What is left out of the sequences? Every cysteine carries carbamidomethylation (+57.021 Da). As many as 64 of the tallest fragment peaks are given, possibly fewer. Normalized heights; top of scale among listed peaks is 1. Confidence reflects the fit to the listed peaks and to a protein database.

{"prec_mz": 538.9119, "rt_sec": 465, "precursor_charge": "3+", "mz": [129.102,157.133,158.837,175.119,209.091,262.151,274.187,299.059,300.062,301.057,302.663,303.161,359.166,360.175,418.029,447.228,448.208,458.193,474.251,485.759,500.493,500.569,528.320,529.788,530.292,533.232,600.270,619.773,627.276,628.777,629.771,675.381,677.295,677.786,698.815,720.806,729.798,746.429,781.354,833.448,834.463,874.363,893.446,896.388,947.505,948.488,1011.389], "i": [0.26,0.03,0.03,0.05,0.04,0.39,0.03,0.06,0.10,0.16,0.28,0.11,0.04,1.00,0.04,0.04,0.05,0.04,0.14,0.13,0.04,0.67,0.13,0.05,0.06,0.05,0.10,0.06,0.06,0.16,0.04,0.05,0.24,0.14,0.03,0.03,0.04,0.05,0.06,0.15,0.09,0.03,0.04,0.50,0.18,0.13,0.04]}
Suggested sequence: DSRGPGGPGDDRGESR [0.99]
Formula: C61H99N25O27; Theoretical neutral mass: 1613.7142 Da; Matched intensity: 60%; Observed mass: 1613.714 Da
Peak identities:
175.119	y1
262.151	y2
302.663	y5++
359.166	b3
360.175	y6++
448.208	y4
500.569	y15+++
533.232	precursor-NH3+++
600.270	y12++
619.773	y13-H2O++
627.276	b7
628.777	y13++
677.295	b14++
720.806	b15++
781.354	b9
874.363	y8-NH3
896.388	b10

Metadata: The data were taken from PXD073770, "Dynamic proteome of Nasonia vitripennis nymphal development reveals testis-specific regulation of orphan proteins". The sample analysed here came from Nasonia vitripennis. Proteolysis: trypsin. Data acquired on Q Exactive HF.